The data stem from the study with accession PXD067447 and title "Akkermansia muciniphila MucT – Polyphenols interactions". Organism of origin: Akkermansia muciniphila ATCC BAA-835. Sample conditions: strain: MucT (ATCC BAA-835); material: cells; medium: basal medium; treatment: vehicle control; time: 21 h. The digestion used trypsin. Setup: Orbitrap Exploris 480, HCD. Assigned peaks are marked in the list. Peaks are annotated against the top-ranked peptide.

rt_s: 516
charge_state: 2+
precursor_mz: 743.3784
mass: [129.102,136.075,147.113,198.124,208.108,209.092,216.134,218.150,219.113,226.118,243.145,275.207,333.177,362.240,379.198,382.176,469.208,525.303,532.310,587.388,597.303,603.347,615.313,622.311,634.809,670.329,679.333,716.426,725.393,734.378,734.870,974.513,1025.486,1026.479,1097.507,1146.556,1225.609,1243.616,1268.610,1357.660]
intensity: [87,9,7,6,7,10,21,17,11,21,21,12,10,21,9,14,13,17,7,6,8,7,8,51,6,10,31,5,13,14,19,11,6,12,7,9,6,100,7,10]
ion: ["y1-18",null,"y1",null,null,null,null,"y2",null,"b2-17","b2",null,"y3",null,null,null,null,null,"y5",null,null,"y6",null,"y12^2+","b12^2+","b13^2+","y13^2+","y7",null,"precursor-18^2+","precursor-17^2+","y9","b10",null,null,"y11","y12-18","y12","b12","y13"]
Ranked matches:
#1 KNPGDEELAAKDAK	secure
Modified residues: none | Elemental formula: C62H104N18O24 | Monoisotopic mass: 1484.7471 Da | Error: -3.3 ppm | Matched intensity: 69% | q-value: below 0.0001 | Source protein: Tetratricopeptide TPR_2 repeat protein (Amuc_0544, B2UP12) | Residues: 549-562 | Observed mass: 1484.742 Da | Stretches of unproven order: G4-D5